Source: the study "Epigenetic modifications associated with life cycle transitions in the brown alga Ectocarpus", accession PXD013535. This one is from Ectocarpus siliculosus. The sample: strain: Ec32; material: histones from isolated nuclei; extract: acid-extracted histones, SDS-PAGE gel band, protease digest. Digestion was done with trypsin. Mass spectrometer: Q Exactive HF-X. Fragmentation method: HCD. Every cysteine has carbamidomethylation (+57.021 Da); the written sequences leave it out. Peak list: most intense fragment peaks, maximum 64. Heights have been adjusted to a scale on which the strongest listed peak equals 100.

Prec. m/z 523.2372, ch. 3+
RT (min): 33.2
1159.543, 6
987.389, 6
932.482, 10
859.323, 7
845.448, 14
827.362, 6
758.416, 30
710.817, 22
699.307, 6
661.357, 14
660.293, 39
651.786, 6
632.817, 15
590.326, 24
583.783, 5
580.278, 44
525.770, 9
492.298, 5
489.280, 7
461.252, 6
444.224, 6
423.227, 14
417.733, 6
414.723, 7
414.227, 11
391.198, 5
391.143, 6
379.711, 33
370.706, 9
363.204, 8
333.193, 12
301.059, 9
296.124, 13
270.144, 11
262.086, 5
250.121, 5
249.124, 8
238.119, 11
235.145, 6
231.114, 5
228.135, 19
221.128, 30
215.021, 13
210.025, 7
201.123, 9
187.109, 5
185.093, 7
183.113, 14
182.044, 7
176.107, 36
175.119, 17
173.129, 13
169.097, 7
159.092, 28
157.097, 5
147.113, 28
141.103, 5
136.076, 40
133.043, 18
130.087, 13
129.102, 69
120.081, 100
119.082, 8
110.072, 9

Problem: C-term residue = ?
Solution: Lysine, written K.

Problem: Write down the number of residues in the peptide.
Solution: It has 12 residues.

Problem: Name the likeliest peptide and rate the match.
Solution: FTCPSRDQDQWK (high)

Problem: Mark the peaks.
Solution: immonium F (120.08), y1-H2O (129.10), y1-NH3 (130.09), immonium C(cam) (133.04), y1 (147.11), immonium W (159.09), a2 (221.13), b2-H2O (231.11), b2 (249.12), y2 (333.19), b3-H2O (391.14), y3-NH3 (444.22), y3 (461.25), y9^2+ (580.28), y10-NH3^2+ (651.79), y10^2+ (660.29), PSRDQD internal (699.31), y11^2+ (710.82), y9 (1159.54)
Probably co-isolated: LSSPATLNSR, charge 2, m/z 523.29; its peaks: y1 (175.12), b2 (201.12), y4 (489.28), y5 (590.33), y7 (758.42), y8 (845.45), y9 (932.48)